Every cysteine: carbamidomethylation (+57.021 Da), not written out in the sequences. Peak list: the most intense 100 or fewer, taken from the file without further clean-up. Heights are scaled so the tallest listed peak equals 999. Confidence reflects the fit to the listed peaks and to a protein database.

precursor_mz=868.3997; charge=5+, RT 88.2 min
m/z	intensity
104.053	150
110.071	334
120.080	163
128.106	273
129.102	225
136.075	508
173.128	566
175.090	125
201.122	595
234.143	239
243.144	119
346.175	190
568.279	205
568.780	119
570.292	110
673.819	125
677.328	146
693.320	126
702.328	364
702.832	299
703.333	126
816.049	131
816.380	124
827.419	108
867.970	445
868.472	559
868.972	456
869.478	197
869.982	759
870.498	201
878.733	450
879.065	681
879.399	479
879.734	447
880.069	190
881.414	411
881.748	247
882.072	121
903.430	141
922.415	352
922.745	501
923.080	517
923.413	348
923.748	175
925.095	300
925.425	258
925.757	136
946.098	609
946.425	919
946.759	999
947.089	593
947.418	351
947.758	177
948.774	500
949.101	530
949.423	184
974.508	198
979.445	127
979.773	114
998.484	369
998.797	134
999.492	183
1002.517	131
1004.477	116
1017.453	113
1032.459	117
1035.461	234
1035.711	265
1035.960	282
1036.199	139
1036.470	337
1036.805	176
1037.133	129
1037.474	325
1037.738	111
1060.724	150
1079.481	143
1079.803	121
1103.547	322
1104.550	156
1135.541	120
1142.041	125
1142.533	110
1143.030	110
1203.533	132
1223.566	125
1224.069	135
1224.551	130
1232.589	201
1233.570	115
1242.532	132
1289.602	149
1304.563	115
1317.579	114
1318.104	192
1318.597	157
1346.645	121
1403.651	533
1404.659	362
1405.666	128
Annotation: y_2 +SK (234.143), y_9 (998.484), y_10 +H (1135.541), y_10²⁺ (568.279), y_12²⁺ +FA (677.328), y_20²⁺ (1142.041), y_21²⁺ +Y (1223.566), y_21³⁺ (816.049), y_23²⁺ +GM (1317.579), y_23³⁺ (878.733), y_24³⁺ +M (922.415), y_25³⁺ +A (946.098), b_2 +VT (201.122), b_8 (974.508), b_9 +E (1103.547), b_10 +E (1232.589), b_11 +G (1289.602), b_12 +G (1346.645), b_12²⁺ (673.819), b_13 +G (1403.651), b_13²⁺ (702.328), b_17²⁺ (881.414), y_1-H2O (129.102), b_3-H2O (346.175), b_13-H2O²⁺ (693.320), a_2 (173.128), immonium M (104.053), immonium H (110.071), immonium F (120.080), immonium Y (136.075), y_10²⁺ M+1 (568.780), b_13²⁺ M+1 (702.832), b_13²⁺ M+2 (703.333), y_21³⁺ M+1 (816.380), y_23³⁺ M+1 (879.065), y_23³⁺ M+2 (879.399), y_23³⁺ M+3 (879.734), y_24³⁺ M+1 (922.745), y_24³⁺ M+2 (923.080), y_24³⁺ M+3 (923.413), y_25³⁺ M+1 (946.425), y_25³⁺ M+2 (946.759), y_25³⁺ M+3 (947.089), y_9 M+1 (999.492), b_9 M+1 (1104.550), y_20²⁺ M+1 (1142.533), y_20²⁺ M+2 (1143.030), y_21²⁺ M+1 (1224.069), b_13 M+1 (1404.659), b_13 M+2 (1405.666)
Putative IDs:
1) VTYLVHNFEEGGGVAMGMYNQDKSIEDFAHSSFQMALSK, probability 99%
PTMs: none | Molecular formula: C191H285N49O61S3 | Precursor mass error: -5.7 ppm | Share of listed intensity explained: 59% | Bonds covered: 17 of 38 | From protein: Isocitrate dehydrogenase [NADP] cytoplasmic (IDH1, O75874) | Location: 165-203 | Species: Homo sapiens | Observed mass: 4336.962 Da | Residues whose order the peaks leave open: V1-T2, Y3-F8, N20-D27, F28-A29, S31-L37, S38-K39

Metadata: The sample is from Homo sapiens. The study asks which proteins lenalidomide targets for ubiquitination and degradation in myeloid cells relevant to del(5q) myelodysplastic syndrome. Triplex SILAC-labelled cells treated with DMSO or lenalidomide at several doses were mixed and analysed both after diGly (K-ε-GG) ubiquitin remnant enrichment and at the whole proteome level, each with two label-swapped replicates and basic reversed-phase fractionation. Digestion protease: trypsin. Ions fragmented via HCD.